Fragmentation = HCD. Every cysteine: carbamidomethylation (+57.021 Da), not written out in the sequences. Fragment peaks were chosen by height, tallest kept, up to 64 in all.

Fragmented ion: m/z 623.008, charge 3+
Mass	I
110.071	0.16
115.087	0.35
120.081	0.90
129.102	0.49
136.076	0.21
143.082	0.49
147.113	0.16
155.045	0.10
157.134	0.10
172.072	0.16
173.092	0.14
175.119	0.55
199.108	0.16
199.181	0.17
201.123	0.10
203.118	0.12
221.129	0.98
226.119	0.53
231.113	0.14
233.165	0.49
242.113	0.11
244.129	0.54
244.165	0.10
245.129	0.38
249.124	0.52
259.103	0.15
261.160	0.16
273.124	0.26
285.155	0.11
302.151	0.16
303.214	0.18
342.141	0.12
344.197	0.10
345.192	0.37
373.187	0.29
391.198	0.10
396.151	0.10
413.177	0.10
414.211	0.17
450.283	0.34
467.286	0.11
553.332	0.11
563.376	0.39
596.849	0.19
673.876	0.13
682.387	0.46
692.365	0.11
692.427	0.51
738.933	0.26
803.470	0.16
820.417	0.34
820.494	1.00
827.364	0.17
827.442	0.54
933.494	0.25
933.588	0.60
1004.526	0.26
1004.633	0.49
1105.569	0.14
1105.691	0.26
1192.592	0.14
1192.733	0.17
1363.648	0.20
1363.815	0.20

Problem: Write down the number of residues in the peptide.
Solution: A total of 16 residues.

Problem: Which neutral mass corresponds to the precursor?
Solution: Taking the proton mass 1.00728 off the m/z and then multiplying by 3 gives 1866.002 Da.

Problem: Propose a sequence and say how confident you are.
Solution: {"[+43.0058]-VTFIGNSTAIQELFKR": "almost certain"}

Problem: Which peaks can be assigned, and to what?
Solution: F immonium 120.081, y1 175.119, b2 244.129, b2-H2O 226.119, b1 143.082, a1 115.087, y3 450.283, b3-H2O 373.187, y2 303.214, int. GNS 259.103, int. IGN 285.155, b3 391.198

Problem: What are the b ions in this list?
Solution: b1, b2 and b3.

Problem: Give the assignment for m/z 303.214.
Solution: m/z 303.214 is identified as y2, representing the last 2 residues (KR), charge 1+.

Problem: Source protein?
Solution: Tubulin beta chain (TUBB, P07437), residues 365 to 380.